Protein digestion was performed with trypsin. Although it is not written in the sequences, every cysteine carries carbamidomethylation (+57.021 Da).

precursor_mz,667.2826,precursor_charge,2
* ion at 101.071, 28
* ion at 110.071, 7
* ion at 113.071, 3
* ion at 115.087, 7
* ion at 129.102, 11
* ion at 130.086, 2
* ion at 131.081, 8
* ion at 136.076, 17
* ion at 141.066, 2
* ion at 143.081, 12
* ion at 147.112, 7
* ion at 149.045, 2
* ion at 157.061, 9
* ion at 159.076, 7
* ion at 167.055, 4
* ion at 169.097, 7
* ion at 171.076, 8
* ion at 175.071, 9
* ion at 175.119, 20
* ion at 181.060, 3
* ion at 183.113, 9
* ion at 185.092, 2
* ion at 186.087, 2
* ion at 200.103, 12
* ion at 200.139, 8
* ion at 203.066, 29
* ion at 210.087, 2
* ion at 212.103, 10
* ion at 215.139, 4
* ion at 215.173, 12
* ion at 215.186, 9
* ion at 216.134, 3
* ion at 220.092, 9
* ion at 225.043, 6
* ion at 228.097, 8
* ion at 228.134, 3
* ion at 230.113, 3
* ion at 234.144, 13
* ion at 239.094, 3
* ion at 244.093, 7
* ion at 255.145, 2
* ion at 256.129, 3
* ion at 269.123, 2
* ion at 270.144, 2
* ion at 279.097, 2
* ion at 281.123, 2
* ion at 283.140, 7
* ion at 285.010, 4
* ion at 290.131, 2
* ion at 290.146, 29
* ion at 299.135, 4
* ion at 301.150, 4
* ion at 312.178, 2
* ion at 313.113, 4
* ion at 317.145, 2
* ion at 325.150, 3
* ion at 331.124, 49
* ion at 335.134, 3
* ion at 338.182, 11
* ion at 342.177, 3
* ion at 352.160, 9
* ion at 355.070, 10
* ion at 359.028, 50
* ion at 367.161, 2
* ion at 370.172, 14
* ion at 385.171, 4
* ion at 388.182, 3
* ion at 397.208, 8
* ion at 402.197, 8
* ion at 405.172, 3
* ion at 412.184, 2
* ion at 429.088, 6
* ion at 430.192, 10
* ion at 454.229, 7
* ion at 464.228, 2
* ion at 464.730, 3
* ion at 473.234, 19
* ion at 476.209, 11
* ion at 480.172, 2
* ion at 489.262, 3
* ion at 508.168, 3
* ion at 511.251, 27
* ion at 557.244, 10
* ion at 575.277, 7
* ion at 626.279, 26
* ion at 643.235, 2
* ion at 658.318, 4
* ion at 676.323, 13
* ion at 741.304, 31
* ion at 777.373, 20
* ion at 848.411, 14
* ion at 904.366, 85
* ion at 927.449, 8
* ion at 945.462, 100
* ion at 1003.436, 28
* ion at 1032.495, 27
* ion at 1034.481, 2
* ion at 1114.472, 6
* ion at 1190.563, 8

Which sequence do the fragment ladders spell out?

With m/z 667.2826 and charge 2+, the precursor has a neutral mass of 1332.551 Da.

y series read C-terminus first; origin at water plus a proton (19.018):
y1 147.112: +128.094 = K
y2 234.144: +87.032 = S
y3 397.208: +163.064 = Y
y4 454.229: +57.021 = G
y5 511.251: +57.022 = G
y6 626.279: +115.028 = D
y7 741.304: +115.025 = D
y8 904.366: +163.062 = Y
y9 1003.436: +99.070 = V
Going from the last y ion to the whole peptide (MH+): 330.12 = a gap (residues unknown)

Here is the b series, read from the N-terminus and starting from a proton (1.007):
b2 203.066: +202.059 = possibly A + M, or D + S (order not shown)
b3 331.124: +128.058 = Q
b4 430.192: +99.068 = V

From these steps alone: <202.059>QVYDDGGYSK.

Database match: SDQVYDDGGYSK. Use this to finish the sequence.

202.059: SD, 202.059 by calculation
Its calculated mass is 1332.547 Da, and the precursor gives 1332.551.

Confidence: 99%
Matched peaks: 101.07 = Q immonium, 129.10 = y1-H2O, 130.09 = y1-NH3, 136.08 = Y immonium, 147.11 = y1, 175.07 = a2, 203.07 = b2, 216.13 = y2-H2O, 234.14 = y2, 313.11 = b3-H2O, 331.12 = b3, 397.21 = y3, 402.20 = a4, 412.18 = b4-H2O, 430.19 = b4, 454.23 = y4, 511.25 = y5, 557.24 = y10-H2O++, 626.28 = y6, 741.30 = y7, 904.37 = y8, 1003.44 = y9, 1114.47 = y10-NH3